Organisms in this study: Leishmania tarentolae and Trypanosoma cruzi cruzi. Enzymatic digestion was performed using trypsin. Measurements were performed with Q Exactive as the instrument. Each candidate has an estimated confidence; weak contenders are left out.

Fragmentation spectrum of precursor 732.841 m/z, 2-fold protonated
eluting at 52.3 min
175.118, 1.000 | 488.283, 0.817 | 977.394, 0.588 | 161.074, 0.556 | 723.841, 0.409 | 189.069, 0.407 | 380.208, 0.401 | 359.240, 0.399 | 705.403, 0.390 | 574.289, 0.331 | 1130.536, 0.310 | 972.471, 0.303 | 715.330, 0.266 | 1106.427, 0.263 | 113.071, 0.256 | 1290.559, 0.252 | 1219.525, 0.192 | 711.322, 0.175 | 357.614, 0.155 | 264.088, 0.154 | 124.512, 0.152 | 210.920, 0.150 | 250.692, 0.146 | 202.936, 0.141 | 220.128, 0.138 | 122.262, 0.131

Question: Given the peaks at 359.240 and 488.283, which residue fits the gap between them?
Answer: The step is 129.043; glutamate (E) has residue mass 129.043 and matches it.

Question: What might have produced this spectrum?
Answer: GMESATERDELAR [99%]

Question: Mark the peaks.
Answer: y1 = 175.118 | y3 = 359.240 | y4 = 488.283 | y6++ = 380.208 | y10++ = 574.289 | b2 = 189.069 | b9 = 977.394 | b10 = 1106.427 | b11 = 1219.525 | b12 = 1290.559 | y8-NH3 = 972.471 | y10-NH3 = 1130.536 | a2 = 161.074 | p-H2O++ = 723.841